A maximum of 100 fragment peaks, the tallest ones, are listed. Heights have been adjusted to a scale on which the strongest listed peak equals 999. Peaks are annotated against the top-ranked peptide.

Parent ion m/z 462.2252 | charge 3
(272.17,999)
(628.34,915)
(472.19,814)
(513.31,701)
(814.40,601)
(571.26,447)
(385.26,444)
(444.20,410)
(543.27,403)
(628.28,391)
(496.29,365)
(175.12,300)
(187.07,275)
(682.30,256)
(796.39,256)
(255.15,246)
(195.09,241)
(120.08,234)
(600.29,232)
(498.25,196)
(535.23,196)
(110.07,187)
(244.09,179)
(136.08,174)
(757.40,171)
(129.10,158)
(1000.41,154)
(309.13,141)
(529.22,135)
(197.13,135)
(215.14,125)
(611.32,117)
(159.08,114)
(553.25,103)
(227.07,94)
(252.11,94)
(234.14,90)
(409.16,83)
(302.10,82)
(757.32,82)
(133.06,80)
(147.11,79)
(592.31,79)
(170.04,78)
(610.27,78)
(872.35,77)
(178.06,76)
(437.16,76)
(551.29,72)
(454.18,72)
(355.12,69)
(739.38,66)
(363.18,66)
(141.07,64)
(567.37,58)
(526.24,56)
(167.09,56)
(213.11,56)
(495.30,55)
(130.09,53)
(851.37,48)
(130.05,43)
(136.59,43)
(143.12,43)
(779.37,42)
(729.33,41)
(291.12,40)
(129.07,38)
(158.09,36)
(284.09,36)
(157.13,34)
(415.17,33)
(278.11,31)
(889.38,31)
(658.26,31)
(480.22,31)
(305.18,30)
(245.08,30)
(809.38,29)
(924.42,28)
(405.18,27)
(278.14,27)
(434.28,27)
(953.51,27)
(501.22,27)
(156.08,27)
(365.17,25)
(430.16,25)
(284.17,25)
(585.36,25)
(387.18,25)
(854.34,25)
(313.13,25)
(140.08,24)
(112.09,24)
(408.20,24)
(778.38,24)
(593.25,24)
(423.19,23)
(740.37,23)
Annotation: y1 +R (175.12); y2 +P (272.17); y2²⁺ (136.59); y3 +I (385.26); y4 +Q (513.31); y5 +D (628.34); y7 +GE (814.40); b2 +GH (195.09); b3 +G (252.11); b4 +G (309.13); b5 +Y (472.19); b6 +V (571.26); b7 +G (628.28); b8 +E (757.32); b9 +D (872.35); b10 +Q (1000.41); y1-NH3 (158.09); y2-NH3 (255.15); y4-H2O (495.30); y4-NH3 (496.29); y6-H2O (739.38); y7-H2O (796.39); b4-H2O (291.12); b5-H2O (454.18); b6-H2O (553.25); b7-H2O (610.27); b9-H2O (854.34); a2 (167.09); a5 (444.20); a6 (543.27); a7 (600.29); a8 (729.33); int(GE-CO) (159.08); int(GE) (187.07); int(ED-H2O) (227.07); int(DQ) (244.09); int(ED) (245.08); int(GGY) (278.11); int(GED-H2O) (284.09); int(GED) (302.10); int(HGGY) (415.17); int(GEDQ) (430.16); H immonium (110.07); R-NH3 immonium (112.09); Y immonium (136.08)
Peptide matches: {"GHGGYVGEDQIPR": "almost certain, 99%"}
Modifications: none; Formula: C59H89N19O20; Error: +0.5 ppm; Matched intensity: 73%; Backbone bonds with an ion: 11 of 12; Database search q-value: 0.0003; Precursor neutral mass: 1383.654 Da

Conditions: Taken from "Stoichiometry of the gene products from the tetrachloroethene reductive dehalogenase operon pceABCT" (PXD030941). The peptides result from digestion with trypsin. Instrument used: Orbitrap Exploris 480.